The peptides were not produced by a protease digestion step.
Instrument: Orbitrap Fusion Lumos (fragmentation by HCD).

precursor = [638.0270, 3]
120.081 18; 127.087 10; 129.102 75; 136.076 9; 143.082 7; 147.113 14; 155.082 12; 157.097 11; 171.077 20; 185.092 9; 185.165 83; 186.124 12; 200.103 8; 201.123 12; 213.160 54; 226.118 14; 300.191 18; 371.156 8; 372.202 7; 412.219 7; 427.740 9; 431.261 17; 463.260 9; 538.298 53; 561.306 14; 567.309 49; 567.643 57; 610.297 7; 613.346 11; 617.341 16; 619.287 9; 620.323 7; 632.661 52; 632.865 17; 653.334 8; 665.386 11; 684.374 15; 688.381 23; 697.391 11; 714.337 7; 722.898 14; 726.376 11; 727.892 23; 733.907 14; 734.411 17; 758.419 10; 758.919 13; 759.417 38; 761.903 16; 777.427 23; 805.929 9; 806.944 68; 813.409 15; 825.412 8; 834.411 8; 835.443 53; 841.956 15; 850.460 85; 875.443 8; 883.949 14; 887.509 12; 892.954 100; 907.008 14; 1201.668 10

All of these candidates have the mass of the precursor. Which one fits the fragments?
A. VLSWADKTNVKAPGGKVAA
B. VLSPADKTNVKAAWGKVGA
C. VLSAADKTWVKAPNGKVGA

B

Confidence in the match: 99%
Peak annotations: 185.165 -> a2; 213.160 -> b2; 300.191 -> b3; 371.156 -> int. SPAD; 372.202 -> int. WGK; 412.219 -> int. PADK; 431.261 -> y5; 538.298 -> y16³⁺; 567.309 -> y17³⁺; 567.643 -> y17³⁺ M+1; 617.341 -> y6; 665.386 -> y13²⁺; 688.381 -> y7; 722.898 -> y14²⁺; 758.419 -> y15²⁺; 758.919 -> y15²⁺ M+1; 759.417 -> y8; 806.944 -> y16²⁺; 850.460 -> y17²⁺; 887.509 -> y9; 907.008 -> y18²⁺; 1201.668 -> y12